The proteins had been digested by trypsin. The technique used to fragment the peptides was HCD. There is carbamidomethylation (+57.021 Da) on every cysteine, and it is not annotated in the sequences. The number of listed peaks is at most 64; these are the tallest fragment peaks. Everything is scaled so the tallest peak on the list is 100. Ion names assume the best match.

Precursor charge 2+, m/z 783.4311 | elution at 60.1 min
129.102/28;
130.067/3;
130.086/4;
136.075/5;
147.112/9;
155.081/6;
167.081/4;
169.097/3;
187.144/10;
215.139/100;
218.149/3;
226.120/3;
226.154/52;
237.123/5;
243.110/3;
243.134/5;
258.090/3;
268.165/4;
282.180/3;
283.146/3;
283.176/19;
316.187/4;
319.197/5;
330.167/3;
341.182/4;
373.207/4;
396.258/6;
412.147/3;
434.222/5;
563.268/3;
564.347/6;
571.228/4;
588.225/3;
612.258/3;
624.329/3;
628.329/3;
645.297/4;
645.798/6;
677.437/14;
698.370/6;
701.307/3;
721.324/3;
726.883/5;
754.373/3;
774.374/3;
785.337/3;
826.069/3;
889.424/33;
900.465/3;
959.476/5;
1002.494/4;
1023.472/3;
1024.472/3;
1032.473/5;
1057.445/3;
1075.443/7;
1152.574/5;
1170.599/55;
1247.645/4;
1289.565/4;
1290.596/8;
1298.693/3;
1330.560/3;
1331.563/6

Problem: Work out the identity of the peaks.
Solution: 129.10 is y1-H2O; 130.09 is y1-NH3; 147.11 is y1; 218.15 is y2; 226.12 is int PAG; 268.17 is b3; 282.18 is int PAL; 283.18 is int GPK; 319.20 is y3; 396.26 is b4; 434.22 is y4; 563.27 is y5; 564.35 is b6; 624.33 is b13++; 677.44 is b7; 698.37 is y14++; 721.32 is y7; 726.88 is y15++; 774.37 is y8-H2O; 889.42 is y9; 1002.49 is y10; 1152.57 is y12-H2O; 1170.60 is y12; 1247.65 is b13; 1298.69 is y13

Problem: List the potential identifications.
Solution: LGPKPALPAGTEDTAK, probability 99%

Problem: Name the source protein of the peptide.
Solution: Gelsolin (GSN, P06396), residues 274 to 289 (shared; other genes: 1).

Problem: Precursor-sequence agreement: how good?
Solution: Theoretical m/z 783.4303; mass error +1.0 ppm.

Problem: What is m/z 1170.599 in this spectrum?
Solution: m/z 1170.599: y12, the last 12 residues (PALPAGTEDTAK), charge 1+.